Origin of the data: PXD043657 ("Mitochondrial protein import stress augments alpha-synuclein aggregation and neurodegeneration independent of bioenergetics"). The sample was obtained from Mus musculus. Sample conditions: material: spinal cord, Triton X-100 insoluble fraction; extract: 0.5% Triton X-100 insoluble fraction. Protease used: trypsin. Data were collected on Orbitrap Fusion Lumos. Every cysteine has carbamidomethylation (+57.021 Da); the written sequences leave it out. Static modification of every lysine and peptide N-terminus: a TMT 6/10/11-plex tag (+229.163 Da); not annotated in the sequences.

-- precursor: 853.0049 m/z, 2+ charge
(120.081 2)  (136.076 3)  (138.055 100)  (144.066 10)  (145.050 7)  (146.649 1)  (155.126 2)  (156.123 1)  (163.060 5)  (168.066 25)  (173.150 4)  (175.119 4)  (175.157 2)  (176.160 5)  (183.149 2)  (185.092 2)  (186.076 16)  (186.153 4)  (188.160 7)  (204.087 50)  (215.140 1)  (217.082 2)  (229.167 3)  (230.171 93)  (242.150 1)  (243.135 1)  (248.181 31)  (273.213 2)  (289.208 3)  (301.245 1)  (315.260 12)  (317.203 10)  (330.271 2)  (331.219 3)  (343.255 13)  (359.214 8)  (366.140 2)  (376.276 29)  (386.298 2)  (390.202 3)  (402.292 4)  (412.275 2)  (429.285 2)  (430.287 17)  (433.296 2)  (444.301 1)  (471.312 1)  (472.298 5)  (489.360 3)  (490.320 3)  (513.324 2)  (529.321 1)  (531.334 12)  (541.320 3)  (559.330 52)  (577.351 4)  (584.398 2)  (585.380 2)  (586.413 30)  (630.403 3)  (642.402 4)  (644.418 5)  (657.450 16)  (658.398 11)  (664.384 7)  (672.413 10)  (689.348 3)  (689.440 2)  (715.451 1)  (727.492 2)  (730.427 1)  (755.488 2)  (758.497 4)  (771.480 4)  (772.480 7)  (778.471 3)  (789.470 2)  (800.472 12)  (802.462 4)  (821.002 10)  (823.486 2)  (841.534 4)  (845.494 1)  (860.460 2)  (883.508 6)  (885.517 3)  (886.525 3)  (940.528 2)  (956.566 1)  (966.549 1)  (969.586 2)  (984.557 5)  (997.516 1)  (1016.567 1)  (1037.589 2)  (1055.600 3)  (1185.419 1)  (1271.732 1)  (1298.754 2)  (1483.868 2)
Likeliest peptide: ISEIQM[Oxidation]TAPLK
Estimated probability: 99%
Mods: oxidation on M6
Formula: C70[13C]8H135N15[15N]2O22S
Monoisotopic mass: 1703.9897 Da
Intensity explained: 45%
Cleavages seen: 10 of 10
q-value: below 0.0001
Species: Mus musculus
Observed mass: 1703.995 Da
Residues whose order the peaks leave open: none
Fragment assignments:
ion	m/z
cleaved tag	230.171
b3+	559.330
y3+	586.413
y1+	376.276
b2+	430.287
y4+	657.450
b1+	343.255
a3+	531.334
b5+	800.472
a1+	315.260
parent-CH4SO++	821.002
b4+	672.413
a5+	772.480
b6-CH4SO+	883.508
a4+	644.418
b7-CH4SO+	984.557
y6-CH4SO+	841.534
y5+	758.497
a2+	402.292
b8-CH4SO+	1055.600
y2+	489.360
b3-H2O+	541.320
y10-CH4SO+	1298.754
b2-H2O+	412.275
y7-NH3+	1016.567